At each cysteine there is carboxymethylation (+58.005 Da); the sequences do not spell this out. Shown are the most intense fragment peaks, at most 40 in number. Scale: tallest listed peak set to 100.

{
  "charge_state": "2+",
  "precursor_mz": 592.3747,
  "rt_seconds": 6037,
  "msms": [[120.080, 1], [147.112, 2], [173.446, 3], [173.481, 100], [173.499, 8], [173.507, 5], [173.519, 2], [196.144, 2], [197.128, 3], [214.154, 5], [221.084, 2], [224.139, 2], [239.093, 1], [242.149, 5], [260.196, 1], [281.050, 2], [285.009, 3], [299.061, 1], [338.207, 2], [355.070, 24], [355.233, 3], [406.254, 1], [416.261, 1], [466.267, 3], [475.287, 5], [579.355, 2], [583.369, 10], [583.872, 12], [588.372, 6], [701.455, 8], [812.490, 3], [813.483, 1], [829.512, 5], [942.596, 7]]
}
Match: QLLQLLSQIK, 0.99
PTMs: none | Monoisotopic mass: 1182.7336 Da | Mass error: +1.0 ppm | Backbone bonds with an ion: 7 of 9 | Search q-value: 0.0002 | Stretches of unproven order: Q1-L2, S7-Q8
Fragment annotation:
mz,ion
583.872,prec-H2O++ isotope
583.369,prec-H2O++
701.455,y6+
942.596,y8+
588.372,y5+
475.287,y4+
242.149,b2+
214.154,a2+
829.512,y7+
466.267,b4-NH3+
812.490,y7-NH3+
355.233,b3+
338.207,b3-NH3+
579.355,b5-NH3+
147.112,y1+
224.139,b2-H2O+
260.196,y2+
406.254,y7-H2O++

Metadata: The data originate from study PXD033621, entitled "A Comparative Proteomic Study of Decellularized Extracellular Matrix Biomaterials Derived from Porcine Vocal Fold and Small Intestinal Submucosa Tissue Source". The sample originates from Sus scrofa. Experimental condition: material: small intestinal submucosa; treatment: decellularized (commercial). The digestion used trypsin. These spectra were measured on Orbitrap Fusion.